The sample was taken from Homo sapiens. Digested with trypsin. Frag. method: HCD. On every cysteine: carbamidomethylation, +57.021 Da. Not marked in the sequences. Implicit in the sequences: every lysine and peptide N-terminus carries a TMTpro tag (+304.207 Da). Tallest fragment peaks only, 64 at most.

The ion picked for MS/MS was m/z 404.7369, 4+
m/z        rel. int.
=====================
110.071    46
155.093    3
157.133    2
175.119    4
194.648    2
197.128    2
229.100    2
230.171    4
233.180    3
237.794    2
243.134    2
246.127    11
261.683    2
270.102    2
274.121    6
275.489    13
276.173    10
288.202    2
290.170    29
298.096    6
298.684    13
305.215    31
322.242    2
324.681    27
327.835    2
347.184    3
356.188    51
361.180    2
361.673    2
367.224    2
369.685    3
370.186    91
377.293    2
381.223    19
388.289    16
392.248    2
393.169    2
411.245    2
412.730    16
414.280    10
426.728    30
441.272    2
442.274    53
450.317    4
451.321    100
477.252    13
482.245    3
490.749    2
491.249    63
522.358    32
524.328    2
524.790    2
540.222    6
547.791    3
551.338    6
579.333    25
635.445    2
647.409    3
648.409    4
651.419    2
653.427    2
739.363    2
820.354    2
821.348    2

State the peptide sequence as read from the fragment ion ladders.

Neutral precursor mass: 1614.918 Da, from m/z 404.7369 at charge 4+.

y ladder as read from the C-terminus, with water plus a proton (19.018) as the base:
y1 451.321: +432.303 = K(+304.21)
y2 522.358: +71.037 = A
y3 635.445: +113.087 = L/I
Spacing between the final y ion and MH+: 980.48 = a stretch of undetermined residues

b ladder, starting at 1.007 for a proton, read from the N-terminus:
b1 442.274: +441.267 = H with the terminal +304.21
b2 579.333: +137.059 = H
b3 739.363: +160.030 = C(+57.02)

b 739.363 plus y 635.445 differs from the neutral mass plus two protons by 242.13 = a gap (could be E + L/I, in either order)

Sequence with mass gaps: HHC(242.13 Da)LAK. I and L are not distinguished.

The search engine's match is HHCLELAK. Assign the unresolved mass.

242.13 = LE (calculated 242.127)
Peptide mass: 1614.916 Da (calculated).

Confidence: near certain, 99%
Peak annotations: {"imm(H)": 110.071, "LE internal": 243.134, "CL-CO internal": 246.127, "y(2)(2+)": 261.683, "HC-CO internal": 270.102, "CL internal": 274.121, "b(2)(2+)": 290.170, "HC internal": 298.096, "whole tag": 305.215, "b(5)(3+)": 327.835, "b(3)-H2O(2+)": 361.180, "b(3)(2+)": 370.186, "a(1)": 414.280, "b(4)(2+)": 426.728, "b(1)": 442.274, "y(1)": 451.321, "b(5)-H2O(2+)": 482.245, "b(5)(2+)": 491.249, "y(2)": 522.358, "HCLE internal": 540.222, "b(6)(2+)": 547.791, "a(2)": 551.338, "b(2)": 579.333, "y(3)": 635.445, "b(3)": 739.363}